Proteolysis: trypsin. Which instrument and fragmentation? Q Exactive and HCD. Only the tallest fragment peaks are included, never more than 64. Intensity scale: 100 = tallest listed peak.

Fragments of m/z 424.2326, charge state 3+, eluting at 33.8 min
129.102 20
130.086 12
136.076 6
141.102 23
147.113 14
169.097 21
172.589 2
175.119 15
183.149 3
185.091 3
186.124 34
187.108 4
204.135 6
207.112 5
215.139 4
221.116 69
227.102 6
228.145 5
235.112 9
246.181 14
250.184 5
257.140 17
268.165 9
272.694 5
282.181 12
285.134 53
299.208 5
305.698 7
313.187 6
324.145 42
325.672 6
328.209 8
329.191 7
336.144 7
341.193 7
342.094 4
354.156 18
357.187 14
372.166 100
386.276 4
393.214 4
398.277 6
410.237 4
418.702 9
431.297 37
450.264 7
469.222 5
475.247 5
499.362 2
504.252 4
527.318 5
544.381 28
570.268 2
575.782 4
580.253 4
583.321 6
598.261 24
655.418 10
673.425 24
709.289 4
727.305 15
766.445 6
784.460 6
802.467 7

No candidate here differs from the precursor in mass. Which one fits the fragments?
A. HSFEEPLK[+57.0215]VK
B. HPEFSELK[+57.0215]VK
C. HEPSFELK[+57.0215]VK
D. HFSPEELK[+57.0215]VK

The answer is D.

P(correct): 0.90
Interpreted peaks: b3 = 372.166, b2 = 285.134, y3 = 431.297, y4 = 544.381, b5 = 598.261, y5 = 673.425, y1-18 = 129.102, b3-18 = 354.156, a2 = 257.140, b6 = 727.305, y1 = 147.113, y2 = 246.181, y1-17 = 130.086, y5-18 = 655.418, b4^2 = 235.112, y5-18^2 = 328.209, y7^2 = 450.264, y6 = 802.467, int. PE = 227.102, y6-18 = 784.460, int. LK[+57.0215]V = 398.277, y4^2 = 272.694, int. ELK[+57.0215]V = 527.318, b4 = 469.222, int. LK[+57.0215] = 299.208, b8-18^2 = 504.252, b5-18 = 580.253, b6-18 = 709.289, int. SP = 185.091, a5 = 570.268